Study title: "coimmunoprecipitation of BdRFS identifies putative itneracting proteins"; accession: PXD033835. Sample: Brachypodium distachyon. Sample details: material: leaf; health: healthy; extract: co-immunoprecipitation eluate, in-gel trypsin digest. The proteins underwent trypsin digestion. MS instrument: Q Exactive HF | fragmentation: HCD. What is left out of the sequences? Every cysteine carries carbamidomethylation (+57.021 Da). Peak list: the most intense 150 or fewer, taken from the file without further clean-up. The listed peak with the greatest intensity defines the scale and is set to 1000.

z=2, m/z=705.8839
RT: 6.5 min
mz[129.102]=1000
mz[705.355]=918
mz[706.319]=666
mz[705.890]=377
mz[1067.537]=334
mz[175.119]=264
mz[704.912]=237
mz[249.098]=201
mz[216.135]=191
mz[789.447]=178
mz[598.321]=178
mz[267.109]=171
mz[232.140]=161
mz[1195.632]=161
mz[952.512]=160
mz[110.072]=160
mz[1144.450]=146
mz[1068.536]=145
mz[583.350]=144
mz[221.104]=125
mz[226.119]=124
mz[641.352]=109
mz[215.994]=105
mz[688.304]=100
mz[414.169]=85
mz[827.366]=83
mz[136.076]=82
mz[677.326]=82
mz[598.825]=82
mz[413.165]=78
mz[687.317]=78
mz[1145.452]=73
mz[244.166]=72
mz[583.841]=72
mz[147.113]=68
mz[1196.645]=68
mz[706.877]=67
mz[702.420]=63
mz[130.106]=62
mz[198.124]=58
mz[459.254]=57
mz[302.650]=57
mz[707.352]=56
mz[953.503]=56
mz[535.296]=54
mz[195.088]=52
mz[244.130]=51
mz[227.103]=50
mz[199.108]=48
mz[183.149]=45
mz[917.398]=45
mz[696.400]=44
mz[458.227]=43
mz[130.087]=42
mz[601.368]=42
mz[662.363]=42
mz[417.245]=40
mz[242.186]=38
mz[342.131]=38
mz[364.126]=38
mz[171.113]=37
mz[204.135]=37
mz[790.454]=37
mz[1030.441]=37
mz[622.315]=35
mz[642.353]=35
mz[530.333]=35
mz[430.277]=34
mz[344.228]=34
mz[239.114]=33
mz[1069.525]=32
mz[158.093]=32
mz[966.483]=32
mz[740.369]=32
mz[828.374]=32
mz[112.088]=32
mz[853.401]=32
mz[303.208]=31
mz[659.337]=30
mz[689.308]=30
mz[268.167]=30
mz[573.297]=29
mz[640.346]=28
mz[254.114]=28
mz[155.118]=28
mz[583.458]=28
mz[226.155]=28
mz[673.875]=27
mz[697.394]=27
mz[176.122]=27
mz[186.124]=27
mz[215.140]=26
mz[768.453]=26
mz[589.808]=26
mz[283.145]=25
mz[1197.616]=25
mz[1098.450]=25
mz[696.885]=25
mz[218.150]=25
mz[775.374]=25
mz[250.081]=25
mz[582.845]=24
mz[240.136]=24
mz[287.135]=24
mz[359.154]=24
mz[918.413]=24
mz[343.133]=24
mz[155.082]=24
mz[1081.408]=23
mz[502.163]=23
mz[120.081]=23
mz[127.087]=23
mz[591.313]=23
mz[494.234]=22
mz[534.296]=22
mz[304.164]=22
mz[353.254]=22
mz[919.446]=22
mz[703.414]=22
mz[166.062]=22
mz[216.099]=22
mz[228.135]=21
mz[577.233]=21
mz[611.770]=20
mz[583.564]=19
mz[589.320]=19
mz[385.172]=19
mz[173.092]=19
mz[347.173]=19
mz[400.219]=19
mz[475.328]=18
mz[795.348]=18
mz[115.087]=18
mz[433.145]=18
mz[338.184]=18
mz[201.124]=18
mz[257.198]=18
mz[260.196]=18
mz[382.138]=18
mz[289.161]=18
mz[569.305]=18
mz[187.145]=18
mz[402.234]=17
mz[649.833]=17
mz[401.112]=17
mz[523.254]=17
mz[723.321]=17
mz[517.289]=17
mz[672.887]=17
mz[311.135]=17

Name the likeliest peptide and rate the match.
1. SKKDYSTAILER, near certain

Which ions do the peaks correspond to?
y1 (175.119), y2 (304.164), y3 (417.245), y4 (530.333), y5 (601.368), y6 (702.420), y7 (789.447), y8 (952.512), y9 (1067.537), y10 (1195.632), y10++ (598.321), y11++ (662.363), b2 (216.135), b3 (344.228), b4 (459.254), b5 (622.315), y1-NH3 (158.093), y2-NH3 (287.135), y3-NH3 (400.219), y5-H2O (583.350), y10-H2O++ (589.320), y10-NH3++ (589.808), b2-H2O (198.124), b2-NH3 (199.108), precursor-H2O++ (696.885), Imm-R-NH3 (112.088), Imm-Y (136.076), y1 isotope (176.122), y10++ isotope (598.825), y7 isotope (790.454), y9 isotope (1068.536), y10 isotope (1196.645)

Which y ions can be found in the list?
y1, y2, y3, y4, y5, y6, y7, y8, y9, y10 and y11.

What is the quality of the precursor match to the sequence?
The expected m/z is 705.8830, making the error +1.3 ppm.